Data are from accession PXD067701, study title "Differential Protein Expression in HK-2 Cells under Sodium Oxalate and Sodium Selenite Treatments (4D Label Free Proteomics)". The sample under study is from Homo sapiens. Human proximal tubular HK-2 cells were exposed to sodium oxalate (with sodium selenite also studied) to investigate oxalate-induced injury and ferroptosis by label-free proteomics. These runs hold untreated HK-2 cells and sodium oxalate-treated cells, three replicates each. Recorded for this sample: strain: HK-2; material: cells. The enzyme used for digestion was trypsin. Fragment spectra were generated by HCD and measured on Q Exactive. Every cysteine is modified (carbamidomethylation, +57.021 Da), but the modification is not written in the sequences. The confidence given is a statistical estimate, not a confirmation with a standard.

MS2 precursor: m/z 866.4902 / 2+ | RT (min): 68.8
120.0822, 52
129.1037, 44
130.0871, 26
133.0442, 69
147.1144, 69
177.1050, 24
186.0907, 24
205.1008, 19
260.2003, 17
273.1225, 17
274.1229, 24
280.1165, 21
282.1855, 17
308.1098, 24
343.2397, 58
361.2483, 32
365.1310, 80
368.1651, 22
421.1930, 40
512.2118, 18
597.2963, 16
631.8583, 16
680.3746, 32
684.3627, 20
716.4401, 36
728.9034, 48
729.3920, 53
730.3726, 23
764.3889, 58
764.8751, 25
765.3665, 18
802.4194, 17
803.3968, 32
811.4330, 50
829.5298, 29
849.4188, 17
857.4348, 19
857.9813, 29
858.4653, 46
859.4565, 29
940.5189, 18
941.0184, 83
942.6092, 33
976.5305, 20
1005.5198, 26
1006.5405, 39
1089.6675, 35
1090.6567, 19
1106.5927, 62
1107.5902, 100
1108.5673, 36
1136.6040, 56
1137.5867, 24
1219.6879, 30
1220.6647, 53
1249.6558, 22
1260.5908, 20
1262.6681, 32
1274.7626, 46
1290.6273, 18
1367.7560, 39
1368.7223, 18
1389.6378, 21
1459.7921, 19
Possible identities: {"SGQGQGQFLIQQVTLK": "very likely, 90%"}
PTMs: none; Chemical formula: C76H126N22O24; Precursor error: +19.8 ppm; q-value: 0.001; Protein match: Mannosyl-oligosaccharide glucosidase (MOGS, Q13724); Taxon: Homo sapiens; Measured neutral mass: 1730.966 Da; Specificity: one end was not made by the enzyme; Residues whose order the peaks leave open: S1-Q3, G4-Q5, G6-F8, Q11-V13
Assigned peaks:
mz,ion
120.0822,imm F
129.1037,y(1)-H2O
130.0871,y(1)-NH3
147.1144,y(1)
260.2003,y(2)
273.1225,b(3)
343.2397,y(3)-H2O
361.2483,y(3)
716.4401,y(6)
829.5298,y(7)
942.6092,y(8)
1274.7626,y(11)